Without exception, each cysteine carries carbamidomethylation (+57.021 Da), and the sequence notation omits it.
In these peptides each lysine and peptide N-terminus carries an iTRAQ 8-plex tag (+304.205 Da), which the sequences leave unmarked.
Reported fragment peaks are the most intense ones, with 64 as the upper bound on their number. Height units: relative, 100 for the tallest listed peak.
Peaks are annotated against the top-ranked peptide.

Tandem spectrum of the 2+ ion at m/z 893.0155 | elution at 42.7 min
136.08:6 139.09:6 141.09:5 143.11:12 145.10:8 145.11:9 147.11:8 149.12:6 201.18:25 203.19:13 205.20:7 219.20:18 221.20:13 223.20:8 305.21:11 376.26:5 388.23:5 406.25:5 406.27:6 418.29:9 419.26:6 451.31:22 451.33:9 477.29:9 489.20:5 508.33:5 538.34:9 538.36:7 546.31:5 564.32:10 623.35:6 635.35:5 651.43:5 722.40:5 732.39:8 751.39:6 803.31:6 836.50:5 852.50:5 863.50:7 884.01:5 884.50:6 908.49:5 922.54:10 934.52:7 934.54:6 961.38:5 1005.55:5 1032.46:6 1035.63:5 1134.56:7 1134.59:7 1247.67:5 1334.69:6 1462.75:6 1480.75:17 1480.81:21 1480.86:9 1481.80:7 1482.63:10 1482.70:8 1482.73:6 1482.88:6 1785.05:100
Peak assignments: y1 at 451.31, whole tag at 305.21, b3 at 564.32, y6 at 922.54, b2 at 477.29, b4-H2O at 732.39, b5 at 863.50, b8 at 1134.59, y2 at 538.36, parent-NH3++ at 884.50, b1 at 406.27, b6 at 934.54, y7 at 1035.63, b3-H2O at 546.31, b7 at 1005.55, parent-H2O++ at 884.01, b9 at 1247.67, y3 at 651.43
Call: TASWLAAELSK [0.99]
Monoisotopic mass: 1784.0294 Da
Mass error: -7.2 ppm
Matched intensity: 23%
Cleavages seen: 10 of 10
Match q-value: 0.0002
Source protein: RNA helicase (DDX19A, A0ABI7WAL5)
Location: 344-354
Protein's organism: Felis catus
Precursor neutral mass: 1784.016 Da

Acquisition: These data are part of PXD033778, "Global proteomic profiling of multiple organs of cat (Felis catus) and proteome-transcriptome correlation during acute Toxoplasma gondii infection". The biological material was derived from Felis catus. The sample: time: 7 days post-infection. Proteolysis was carried out with trypsin. Mass spectrometer: TripleTOF 5600.